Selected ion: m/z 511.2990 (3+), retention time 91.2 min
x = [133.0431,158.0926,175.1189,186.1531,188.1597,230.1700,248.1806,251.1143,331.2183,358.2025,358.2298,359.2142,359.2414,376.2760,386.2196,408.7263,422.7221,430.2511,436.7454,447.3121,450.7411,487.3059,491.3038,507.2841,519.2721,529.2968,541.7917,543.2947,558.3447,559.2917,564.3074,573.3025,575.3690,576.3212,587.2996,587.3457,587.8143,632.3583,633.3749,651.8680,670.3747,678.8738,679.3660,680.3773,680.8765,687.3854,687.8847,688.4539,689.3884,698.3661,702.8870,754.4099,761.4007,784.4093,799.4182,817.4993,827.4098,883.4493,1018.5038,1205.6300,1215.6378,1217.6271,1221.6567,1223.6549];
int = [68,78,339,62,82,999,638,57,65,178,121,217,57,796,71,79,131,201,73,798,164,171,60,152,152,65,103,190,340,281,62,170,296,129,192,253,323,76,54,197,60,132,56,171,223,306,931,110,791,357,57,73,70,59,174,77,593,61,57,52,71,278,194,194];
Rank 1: [TMT6plex]-EAERELQAK[TMT6plex] (prob. 99%)
PTMs: a TMT 6/10/11-plex tag on the N-terminus and a TMT 6/10/11-plex tag on K9 | Calculated monoisotopic mass: 1530.8772 Da | Mass error: -1.3 ppm | Source protein: Septin-10 (SEPTIN10, Q9P0V9)
Peak identities:
cleaved tag	230.1700
a1	331.2183
b4²⁺	358.2025
b1	359.2142
y1	376.2760
b5²⁺	422.7221
b2	430.2511
y2	447.3121
y6²⁺	487.3059
b7²⁺	543.2947
y3-NH3	558.3447
b3	559.2917
y3	575.3690
y8²⁺	587.3457
y4	688.4539
b4-NH3	698.3661
y5	817.4993
b5-NH3	827.4098
Likely co-fragmented peptide: [TMT6plex]-QRQEELC[Carbamidomethyl]LAR/3 at m/z 511.28, with y1 175.1189, y3 359.2414, y4 519.2721, y5 632.3583, y6 761.4007, y8 1018.5038

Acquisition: Sample from Homo sapiens. Digestion enzyme: trypsin. Acquisition details: instrument Q Exactive, fragmentation HCD.